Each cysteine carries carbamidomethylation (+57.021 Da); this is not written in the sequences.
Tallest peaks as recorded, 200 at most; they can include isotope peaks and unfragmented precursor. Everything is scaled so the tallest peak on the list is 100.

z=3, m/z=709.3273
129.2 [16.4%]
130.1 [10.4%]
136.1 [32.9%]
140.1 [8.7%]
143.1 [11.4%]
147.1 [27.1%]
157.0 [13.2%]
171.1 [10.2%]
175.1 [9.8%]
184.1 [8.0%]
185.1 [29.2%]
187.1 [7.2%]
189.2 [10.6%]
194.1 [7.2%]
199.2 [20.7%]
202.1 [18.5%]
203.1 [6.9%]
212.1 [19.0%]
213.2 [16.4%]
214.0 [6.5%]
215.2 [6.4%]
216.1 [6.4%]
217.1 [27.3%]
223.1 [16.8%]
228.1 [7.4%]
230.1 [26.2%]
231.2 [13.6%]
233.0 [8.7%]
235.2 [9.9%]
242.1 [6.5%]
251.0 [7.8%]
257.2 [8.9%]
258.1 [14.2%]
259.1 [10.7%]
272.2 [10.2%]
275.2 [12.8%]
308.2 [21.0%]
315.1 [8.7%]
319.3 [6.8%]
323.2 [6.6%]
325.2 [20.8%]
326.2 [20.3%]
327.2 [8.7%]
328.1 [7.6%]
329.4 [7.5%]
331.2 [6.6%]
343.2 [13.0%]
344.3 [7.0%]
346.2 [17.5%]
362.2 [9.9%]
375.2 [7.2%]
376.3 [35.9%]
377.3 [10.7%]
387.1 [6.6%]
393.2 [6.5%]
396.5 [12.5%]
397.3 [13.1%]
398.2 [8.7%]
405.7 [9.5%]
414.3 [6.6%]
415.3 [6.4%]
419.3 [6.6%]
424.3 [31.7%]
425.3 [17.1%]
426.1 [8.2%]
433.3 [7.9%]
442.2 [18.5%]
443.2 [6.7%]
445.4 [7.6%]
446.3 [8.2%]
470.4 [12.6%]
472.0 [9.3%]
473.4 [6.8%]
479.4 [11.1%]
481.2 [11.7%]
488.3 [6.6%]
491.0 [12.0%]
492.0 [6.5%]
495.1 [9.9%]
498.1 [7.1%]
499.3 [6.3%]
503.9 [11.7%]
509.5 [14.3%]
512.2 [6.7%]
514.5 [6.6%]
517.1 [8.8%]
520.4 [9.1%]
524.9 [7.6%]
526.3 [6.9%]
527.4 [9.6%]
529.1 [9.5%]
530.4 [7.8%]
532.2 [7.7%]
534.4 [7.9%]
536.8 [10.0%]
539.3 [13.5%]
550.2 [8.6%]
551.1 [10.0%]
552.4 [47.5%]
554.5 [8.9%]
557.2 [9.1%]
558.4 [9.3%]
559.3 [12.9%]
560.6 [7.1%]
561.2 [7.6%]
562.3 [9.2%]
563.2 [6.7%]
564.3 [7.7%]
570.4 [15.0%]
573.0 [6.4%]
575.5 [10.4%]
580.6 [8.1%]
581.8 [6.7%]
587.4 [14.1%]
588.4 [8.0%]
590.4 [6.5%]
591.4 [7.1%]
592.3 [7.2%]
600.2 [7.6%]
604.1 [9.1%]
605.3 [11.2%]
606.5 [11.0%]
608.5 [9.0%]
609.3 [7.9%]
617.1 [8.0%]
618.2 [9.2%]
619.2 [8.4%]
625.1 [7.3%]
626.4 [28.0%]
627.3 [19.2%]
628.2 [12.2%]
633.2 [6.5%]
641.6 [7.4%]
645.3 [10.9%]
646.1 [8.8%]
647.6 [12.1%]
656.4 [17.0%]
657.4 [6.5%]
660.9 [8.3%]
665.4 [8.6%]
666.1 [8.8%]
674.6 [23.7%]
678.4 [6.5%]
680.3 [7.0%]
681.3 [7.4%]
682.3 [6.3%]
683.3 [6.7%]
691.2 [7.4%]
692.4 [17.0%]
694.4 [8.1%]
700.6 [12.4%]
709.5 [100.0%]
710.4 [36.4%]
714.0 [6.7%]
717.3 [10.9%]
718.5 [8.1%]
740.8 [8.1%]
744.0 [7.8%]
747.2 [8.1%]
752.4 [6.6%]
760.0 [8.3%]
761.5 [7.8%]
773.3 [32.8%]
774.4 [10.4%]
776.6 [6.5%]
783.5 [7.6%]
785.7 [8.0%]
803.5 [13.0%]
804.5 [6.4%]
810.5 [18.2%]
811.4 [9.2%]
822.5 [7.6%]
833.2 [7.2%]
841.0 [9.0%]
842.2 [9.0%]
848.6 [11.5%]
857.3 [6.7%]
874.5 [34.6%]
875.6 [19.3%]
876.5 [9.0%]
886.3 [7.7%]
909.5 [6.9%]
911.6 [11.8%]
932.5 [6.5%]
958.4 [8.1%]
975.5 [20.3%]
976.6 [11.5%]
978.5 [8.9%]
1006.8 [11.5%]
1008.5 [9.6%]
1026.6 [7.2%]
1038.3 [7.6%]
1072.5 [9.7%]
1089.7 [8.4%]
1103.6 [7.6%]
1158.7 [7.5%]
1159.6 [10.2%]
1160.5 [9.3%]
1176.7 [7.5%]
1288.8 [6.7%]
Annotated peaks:
m/z 376.3: y_3
m/z 874.5: y_7
m/z 136.1: Imm-Y
m/z 773.3: y_6
m/z 424.3: b_4-H2O
m/z 626.4: y_5
m/z 147.1: y_1
m/z 230.1: b_2
m/z 325.2: b_3-H2O
m/z 975.5: y_8
m/z 875.6: y_7 M+1
m/z 212.1: b_2-H2O
m/z 442.2: b_4
m/z 202.1: a_2
m/z 692.4: b_6
m/z 129.2: y_1-H2O
m/z 539.3: y_4
m/z 343.2: b_3
m/z 275.2: y_2
m/z 976.6: y_8 M+1
m/z 605.3: b_5
m/z 377.3: y_3 M+1
m/z 774.4: y_6 M+1
m/z 257.2: y_2-H2O
m/z 761.5: y_13++
m/z 443.2: b_4 M+1
Assignment: QTIVYSEESNTTM(+15.99)SYTQK
Confidence: 0.99
Molecular formula: C89H140N22O36S | Theoretical neutral mass: 2124.9521 Da | Precursor mass error: +3.7 ppm | Share of listed intensity explained: 22% | Taxon: Homo sapiens | Precursor neutral mass: 2124.960 Da | Stretches of unproven order: Q1-T2, E7-N10

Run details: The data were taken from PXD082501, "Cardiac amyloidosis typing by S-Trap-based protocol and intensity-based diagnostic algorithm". Taxon: Homo sapiens. Sample details: material: endomyocardial biopsy, amyloid-rich microdissected area; clinical group: cardiac amyloidosis; extract: S-Trap tryptic digest. Proteins were proteolysed with trypsin. Precursors were fragmented using HCD; instrument: Orbitrap Fusion. Fragment m/z values are accurate only to about 0.5.